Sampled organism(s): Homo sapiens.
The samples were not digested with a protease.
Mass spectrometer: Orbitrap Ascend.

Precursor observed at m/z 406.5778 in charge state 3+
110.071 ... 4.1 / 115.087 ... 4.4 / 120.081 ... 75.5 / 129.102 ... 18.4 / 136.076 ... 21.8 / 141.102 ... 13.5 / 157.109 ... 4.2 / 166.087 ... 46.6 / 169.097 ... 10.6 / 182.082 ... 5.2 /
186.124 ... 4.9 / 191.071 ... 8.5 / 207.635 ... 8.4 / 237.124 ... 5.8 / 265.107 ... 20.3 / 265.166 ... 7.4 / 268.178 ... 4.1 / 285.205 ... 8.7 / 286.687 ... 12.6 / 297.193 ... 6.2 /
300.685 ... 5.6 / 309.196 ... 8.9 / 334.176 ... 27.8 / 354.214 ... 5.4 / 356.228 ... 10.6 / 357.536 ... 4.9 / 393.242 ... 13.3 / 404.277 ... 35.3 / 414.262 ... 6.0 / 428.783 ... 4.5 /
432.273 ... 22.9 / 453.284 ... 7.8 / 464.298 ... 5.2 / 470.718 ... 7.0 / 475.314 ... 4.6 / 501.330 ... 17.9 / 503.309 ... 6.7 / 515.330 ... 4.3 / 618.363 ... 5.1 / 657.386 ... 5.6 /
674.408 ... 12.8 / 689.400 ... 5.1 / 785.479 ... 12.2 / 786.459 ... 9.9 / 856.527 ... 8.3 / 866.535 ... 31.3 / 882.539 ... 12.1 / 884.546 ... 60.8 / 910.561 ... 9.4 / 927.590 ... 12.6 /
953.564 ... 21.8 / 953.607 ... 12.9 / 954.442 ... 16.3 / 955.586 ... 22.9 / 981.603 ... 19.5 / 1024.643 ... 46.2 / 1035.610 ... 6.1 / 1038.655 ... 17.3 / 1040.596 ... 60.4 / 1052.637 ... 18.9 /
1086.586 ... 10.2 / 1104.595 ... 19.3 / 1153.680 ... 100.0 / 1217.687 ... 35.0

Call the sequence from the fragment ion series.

Precursor record: m/z 406.5778 | charge 3+ | neutral mass 1216.712 Da.

The y ladder begins at 19.018 (water plus a proton) and is read from the C-terminus:
y1 166.087: +147.069 = F
y2 237.124: +71.037 = A
y3 334.176: +97.052 = P
y? 618.363: +284.187 = perhaps K + R (order unknown)
y? 689.400: +71.037 = A
y? 786.459: +97.059 = P
From the end of the y ladder to the whole peptide (MH+): 431.26 = an open gap

With a proton (1.007) as the starting point, the b ladder from the N-terminus reads:
b2 285.205: +284.198 = perhaps K + R (order unknown)
b3 432.273: +147.068 = F
b? 657.386: +225.113 = perhaps P + Q (order unknown)
b? 785.479: +128.093 = K
b? 884.546: +99.067 = V
b? 981.603: +97.057 = P
b? 1052.637: +71.034 = A
From the last b ion up to MH+ less water: 147.07 = F

Given the precursor mass, the b ion at 657.386 and the y ion at 618.363 break bonds that are 57.02 apart: G

Result: <284.198>FPAGKVPAF, incomplete where a mass is shown.

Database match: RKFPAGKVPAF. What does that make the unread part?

- RK: calculated 284.196, observed 284.198
Peptide mass: 1216.708 Da (calculated).

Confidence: 99%
Marked peaks:
166.09,y1
237.12,y2
334.18,y3
618.36,y6
689.40,y7
786.46,y8
285.21,b2
432.27,b3
265.17,b4++
300.69,b5++
657.39,b6
785.48,b7
393.24,b7++
884.55,b8
981.60,b9
1052.64,b10
268.18,b2-NH3
414.26,b3-H2O
207.64,b3-H2O++
866.54,b8-H2O
1035.61,b10-NH3
404.28,a3
953.61,a9
1024.64,a10
141.10,PA-CO internal
169.10,PA internal
186.12,GK internal
354.21,PAGK internal
356.23,AGKV internal
453.28,PAGKV internal
120.08,imm F